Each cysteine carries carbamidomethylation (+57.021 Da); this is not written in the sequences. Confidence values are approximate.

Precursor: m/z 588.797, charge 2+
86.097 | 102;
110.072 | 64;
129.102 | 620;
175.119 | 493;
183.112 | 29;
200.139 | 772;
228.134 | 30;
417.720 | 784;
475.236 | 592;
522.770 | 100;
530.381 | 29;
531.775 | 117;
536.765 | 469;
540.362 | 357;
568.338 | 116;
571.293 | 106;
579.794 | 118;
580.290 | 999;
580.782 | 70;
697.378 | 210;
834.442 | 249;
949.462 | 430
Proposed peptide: NIDHEQHKR
Confidence in the match: secure, 99%
Matched intensity: 76%
Cleavages seen: 6 of 8
Organism: Pseudomonas putida
Neutral mass: 1175.579 Da
Residues the ladder does not order: Q6-K8
What each peak is:
86.097 | 102 "imm. L/I";
110.072 | 64 "imm. H";
129.102 | 620 "?";
175.119 | 493 "y1+";
183.112 | 29 "?";
200.139 | 772 "a2+";
228.134 | 30 "b2+";
417.720 | 784 "y6++";
475.236 | 592 "y7++";
522.770 | 100 "y8-H2O++";
530.381 | 29 "?";
531.775 | 117 "y8++";
536.765 | 469 "?";
540.362 | 357 "?";
568.338 | 116 "y4+";
571.293 | 106 "?";
579.794 | 118 "precursor-H2O++";
580.290 | 999 "precursor-NH3++";
580.782 | 70 "?";
697.378 | 210 "y5+";
834.442 | 249 "y6+";
949.462 | 430 "y7+"

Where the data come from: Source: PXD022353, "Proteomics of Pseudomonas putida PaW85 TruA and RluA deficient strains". This sample is of Pseudomonas putida KT2440 origin. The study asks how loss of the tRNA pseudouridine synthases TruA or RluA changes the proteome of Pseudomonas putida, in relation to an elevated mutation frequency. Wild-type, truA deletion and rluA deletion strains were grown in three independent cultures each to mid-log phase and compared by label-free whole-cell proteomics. Sample details: strain: PaW85 (KT2440 isogenic); material: whole cells; genotype: rluA deletion; medium: M9 glucose + casamino acids; time: mid-log phase. The protein sample was treated with trypsin for digestion. Spectrometer: LTQ Orbitrap XL.